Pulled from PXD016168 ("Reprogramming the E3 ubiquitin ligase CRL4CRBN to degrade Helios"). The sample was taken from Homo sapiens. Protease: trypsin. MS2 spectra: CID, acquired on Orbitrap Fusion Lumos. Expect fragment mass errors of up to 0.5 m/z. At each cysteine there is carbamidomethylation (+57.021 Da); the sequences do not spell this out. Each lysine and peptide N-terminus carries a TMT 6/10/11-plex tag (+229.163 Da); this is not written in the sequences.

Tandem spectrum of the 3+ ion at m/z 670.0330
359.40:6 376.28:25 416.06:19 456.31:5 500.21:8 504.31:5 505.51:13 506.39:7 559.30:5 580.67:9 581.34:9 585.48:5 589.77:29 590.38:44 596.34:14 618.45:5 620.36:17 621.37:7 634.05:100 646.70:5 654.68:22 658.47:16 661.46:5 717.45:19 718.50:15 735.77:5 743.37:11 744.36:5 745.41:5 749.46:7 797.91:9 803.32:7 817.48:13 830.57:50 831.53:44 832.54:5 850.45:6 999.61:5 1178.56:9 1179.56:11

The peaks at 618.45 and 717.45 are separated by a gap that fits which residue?
The residue mass of valine (V) is 99.07, which matches the gap of 99.00.

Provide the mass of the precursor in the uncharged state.
Computed: 2007.077 Da. Method: (m/z − 1.00728) × 3.

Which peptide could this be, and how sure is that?
1) FLQVLPACTEDEK - 99%

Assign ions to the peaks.
y1: 376.28
y3: 620.36
y4: 749.46
y5: 850.45
y8: 1178.56
y8^2: 589.77
b3: 618.45
b4: 717.45
b5: 830.57
b11-H2O^2: 743.37
a3: 590.38
y2 or y6^2: 505.51